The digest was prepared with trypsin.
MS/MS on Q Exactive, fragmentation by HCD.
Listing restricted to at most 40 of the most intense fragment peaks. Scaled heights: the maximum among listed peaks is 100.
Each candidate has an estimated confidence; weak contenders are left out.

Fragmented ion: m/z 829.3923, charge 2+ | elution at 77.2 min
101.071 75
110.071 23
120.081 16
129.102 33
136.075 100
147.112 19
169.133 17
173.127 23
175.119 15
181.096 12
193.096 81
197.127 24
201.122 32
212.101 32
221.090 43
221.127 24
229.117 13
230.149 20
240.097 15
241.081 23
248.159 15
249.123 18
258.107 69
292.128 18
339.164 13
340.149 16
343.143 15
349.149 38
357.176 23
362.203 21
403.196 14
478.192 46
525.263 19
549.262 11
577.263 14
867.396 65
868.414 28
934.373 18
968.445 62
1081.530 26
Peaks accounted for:
  101.071 Q immonium
  120.081 F immonium
  129.102 y1-H2O
  136.075 Y immonium
  147.112 y1
  193.096 a2
  201.122 internal EV-CO
  212.101 internal PN
  221.090 b2
  229.117 internal EV
  230.149 y2-H2O
  240.097 internal QE-H2O
  248.159 y2
  258.107 internal QE
  292.128 internal YQ
  339.164 internal QEV-H2O
  349.149 b3
  357.176 internal QEV
  362.203 y3
  478.192 b4
  549.262 a5
  577.263 b5
  867.396 y7
  968.445 y8
  1081.530 y9
Proposed sequence: GYQEVITPNM[Oxidation]FNTK
Reliability: high
Other contenders: none found
Modifications: oxidation on M10; Elemental formula: C73H112N18O24S; Theoretical neutral mass: 1656.7818 Da; Intensity explained: 76%; Bond coverage: 9 of 13; From protein: Threonine--tRNA ligase, cytoplasmic (DASC09_049320, A0AAV5QSP4); Measured neutral mass: 1656.770 Da; Residues the ladder does not order: G1-Y2, P8-F11